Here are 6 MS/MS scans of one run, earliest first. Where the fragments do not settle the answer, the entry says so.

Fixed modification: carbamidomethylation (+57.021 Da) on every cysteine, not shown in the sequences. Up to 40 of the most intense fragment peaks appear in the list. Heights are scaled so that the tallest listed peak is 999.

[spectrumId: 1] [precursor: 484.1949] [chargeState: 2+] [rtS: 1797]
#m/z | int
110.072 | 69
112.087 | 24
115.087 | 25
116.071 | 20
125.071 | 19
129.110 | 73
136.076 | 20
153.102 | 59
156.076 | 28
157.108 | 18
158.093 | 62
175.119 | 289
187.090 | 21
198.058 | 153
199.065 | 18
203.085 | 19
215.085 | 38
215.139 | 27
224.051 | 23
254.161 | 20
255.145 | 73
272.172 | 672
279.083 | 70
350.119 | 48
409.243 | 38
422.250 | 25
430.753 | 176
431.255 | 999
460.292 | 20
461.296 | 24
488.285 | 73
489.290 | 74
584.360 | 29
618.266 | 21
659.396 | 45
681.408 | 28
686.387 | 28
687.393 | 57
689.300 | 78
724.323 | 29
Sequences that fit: {"M(+15.99)MAACDPR": "likely, 75%", "MM(+15.99)AACDPR": "unlikely, 20%"}
The peaks do not settle the modification site.
Ion assignments for the leading candidate: immonium R-NH3 112.087, y1-H2O 157.108, y1-NH3 158.093, y1 175.119, b2-CH4SO 215.085, y2-H2O 254.161, y2-NH3 255.145, y2 272.172, b2 279.083, b3 350.119, y5 618.266, y6 689.300

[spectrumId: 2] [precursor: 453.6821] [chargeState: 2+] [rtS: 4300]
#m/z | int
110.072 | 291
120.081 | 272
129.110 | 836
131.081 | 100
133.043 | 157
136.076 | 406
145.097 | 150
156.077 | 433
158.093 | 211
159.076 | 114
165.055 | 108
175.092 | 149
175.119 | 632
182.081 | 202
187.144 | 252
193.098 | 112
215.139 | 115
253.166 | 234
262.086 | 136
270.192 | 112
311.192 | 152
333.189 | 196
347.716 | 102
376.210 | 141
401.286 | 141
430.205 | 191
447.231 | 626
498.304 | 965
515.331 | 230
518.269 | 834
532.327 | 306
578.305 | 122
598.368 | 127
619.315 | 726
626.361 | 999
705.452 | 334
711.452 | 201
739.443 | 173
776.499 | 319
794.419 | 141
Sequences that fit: no confident match

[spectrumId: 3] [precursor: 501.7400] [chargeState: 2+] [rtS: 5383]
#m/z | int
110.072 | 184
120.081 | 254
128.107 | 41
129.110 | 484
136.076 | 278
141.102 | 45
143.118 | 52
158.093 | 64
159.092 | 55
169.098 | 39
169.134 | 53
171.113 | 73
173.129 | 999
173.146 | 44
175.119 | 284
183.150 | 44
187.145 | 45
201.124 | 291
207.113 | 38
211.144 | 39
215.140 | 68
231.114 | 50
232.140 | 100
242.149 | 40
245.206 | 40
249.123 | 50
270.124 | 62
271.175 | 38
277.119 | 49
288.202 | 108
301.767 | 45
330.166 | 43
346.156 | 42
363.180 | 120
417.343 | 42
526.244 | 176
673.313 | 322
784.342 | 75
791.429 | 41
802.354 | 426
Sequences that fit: {"SLEFYMGR": "confident, 99%"}
Chemical formula: C45H67N11O13S
Mass error: +1.4 ppm
Peptide ends: one end was not made by the enzyme
Order taken from the database: S1-L2
Ion assignments: immonium F 120.081, immonium Y 136.076, y1-NH3 158.093, a2 173.129, y1 175.119, b2 201.124, y2 232.140, internal-EF-CO 249.123, internal-EF 277.119, b3 330.166, y3-NH3 346.156, y3 363.180, y4 526.244, y5 673.313, y6-H2O 784.342, y6 802.354

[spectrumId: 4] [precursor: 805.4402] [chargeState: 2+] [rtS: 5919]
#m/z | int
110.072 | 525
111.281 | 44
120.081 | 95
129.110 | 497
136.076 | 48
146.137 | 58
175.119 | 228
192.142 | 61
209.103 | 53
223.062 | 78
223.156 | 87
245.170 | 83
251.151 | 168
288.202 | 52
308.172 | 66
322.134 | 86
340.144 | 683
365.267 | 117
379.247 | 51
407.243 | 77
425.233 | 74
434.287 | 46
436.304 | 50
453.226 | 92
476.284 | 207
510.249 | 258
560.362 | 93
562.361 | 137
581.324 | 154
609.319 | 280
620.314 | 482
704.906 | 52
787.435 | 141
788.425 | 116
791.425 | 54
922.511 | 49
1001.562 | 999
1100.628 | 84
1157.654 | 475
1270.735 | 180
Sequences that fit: {"MAHLGVPIVTDSTLR": "confident, 99%"}
Chemical formula: C70H120N20O21S
Mass error: +0.1 ppm
From protein: Syntaxin-binding protein 1 (STXBP1, P61764)
Location: 443-457
Organism: Homo sapiens
Peptide ends: one end was not made by the enzyme
Order taken from the database: M1-H3, P7-I8, V9-D11, S12-T13
Ion assignments: immonium H 110.072, y1 175.119, internal-AH 209.103, internal-HL-CO 223.156, internal-HL 251.151, y2 288.202, internal-HLG 308.172, b3-H2O 322.134, b3 340.144, internal-HLGV 407.243, a4 425.233, b4 453.226, y4 476.284, b5 510.249, a6 581.324, b6 609.319, y7 791.425, y9 1001.562, y10 1100.628, y11 1157.654, y12 1270.735

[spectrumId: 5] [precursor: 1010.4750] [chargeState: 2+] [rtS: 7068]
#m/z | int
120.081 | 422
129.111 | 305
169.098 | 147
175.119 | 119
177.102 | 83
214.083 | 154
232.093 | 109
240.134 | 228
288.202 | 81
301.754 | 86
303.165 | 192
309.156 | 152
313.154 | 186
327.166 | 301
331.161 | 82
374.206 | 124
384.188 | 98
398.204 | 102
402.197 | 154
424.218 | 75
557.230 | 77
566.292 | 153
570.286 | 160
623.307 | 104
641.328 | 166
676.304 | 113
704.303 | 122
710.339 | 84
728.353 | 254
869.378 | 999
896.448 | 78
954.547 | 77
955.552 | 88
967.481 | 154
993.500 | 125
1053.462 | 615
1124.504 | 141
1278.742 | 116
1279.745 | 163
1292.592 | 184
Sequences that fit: {"SSGVAPAASPAAPSPGSSGGGGFF": "probable, 90%"}
Chemical formula: C88H130N24O31
Mass error: +1.0 ppm
From protein: Synapsin-1 (SYN1, P17600)
Location: 54-77
Organism: Homo sapiens
Peptide ends: one end was not made by the enzyme
Order taken from the database: S1-G3, P6-A7, P10-A11, P13-S14, P15-G22
Ion assignments: immonium F 120.081, internal-AP 169.098, b3-H2O 214.083, b3 232.093, internal-APA 240.134, a4 303.165, y2 313.154, internal-PAAS 327.166, b4 331.161, b5-H2O 384.188, b5 402.197, internal-PAASP 424.218, b7 570.286, b8-H2O 623.307, b8 641.328, b9-H2O 710.339, b9 728.353, y10 869.378, b11 896.448, b12 967.481, y12 1053.462, y13 1124.504, y15 1292.592

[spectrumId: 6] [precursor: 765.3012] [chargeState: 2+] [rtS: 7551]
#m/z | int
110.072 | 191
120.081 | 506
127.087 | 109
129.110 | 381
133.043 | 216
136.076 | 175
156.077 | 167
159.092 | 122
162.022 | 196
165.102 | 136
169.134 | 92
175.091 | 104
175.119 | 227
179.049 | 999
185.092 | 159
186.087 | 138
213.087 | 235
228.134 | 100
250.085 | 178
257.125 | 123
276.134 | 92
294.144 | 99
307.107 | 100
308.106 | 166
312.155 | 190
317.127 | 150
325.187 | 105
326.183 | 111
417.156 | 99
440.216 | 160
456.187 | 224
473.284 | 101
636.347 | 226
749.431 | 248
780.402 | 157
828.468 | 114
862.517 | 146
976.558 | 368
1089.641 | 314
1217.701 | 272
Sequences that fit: {"FCNPGWDAFQGAC": "likely, 80%"}
Ion assignments: immonium F 120.081, immonium C(cam) 133.043, immonium W 159.092, y1 179.049, y2 250.085, internal-QGA 257.125, y3 307.107, b2 308.106, y4-H2O 417.156, internal-PGWD 456.187

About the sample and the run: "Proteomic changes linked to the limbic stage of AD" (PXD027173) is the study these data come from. Sample species: Homo sapiens. Cryostat sections lysed in SDS/DTT, alkylated, ethanol precipitated; lysines chemically acetylated with NAS-d3 for global/acetylome, or Fe(III)-IMAC phosphopeptide enrichment; tryptic digestion; nanoLC C18 on Q Exactive HF-X, top20 or top15 DDA. The sample: material: brain tissue, entorhinal cortex; clinical group: Alzheimer's disease (Braak stage III-IV); extract: NAS-d3 chemical acetylation, unenriched peptides (global proteome and acetylome). The digesting enzyme was trypsin. Precursors were fragmented using HCD.